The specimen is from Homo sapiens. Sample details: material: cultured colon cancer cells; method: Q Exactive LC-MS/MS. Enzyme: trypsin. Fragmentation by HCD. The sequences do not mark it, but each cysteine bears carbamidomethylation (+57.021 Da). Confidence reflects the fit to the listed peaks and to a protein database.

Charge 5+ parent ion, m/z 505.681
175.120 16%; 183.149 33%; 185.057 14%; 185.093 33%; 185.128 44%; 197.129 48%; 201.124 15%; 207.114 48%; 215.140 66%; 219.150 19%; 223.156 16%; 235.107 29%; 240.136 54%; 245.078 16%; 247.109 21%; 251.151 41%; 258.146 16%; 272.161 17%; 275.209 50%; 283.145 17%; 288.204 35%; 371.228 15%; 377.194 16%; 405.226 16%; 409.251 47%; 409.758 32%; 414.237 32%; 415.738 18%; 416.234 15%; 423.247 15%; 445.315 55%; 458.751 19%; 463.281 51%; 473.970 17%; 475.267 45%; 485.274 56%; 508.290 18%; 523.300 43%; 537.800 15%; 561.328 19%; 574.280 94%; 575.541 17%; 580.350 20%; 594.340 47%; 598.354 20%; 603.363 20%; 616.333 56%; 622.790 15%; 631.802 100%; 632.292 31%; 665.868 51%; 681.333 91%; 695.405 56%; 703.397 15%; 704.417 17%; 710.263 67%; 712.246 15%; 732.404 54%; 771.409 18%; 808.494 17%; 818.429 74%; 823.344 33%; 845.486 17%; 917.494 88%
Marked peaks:
y2 +KK 275.21
y4 +GL 445.32
y6 +EE 703.40
y7 +D 818.43
y8 +V 917.49
y9++ +K 523.30
y11++ +GE 616.33
y12++ +V 665.87
b4-H2O 475.27
b5-H2O 603.36
b6-H2O 732.40
b7-H2O 845.49
b7-H2O++ 423.25
a2 215.14
int. KEL 371.23
int. VGEK 414.24
int. LHKE 508.29
Peptide matches:
#1 ELLHKELPSFVGEKVDEEGLKK | 0.90
Modifications: none | Chemical formula: C114H186N28O36 | Backbone bonds with an ion: 8 of 21 | From protein: Protein S100-A2 (S100A2, P29034) | Location: 37-58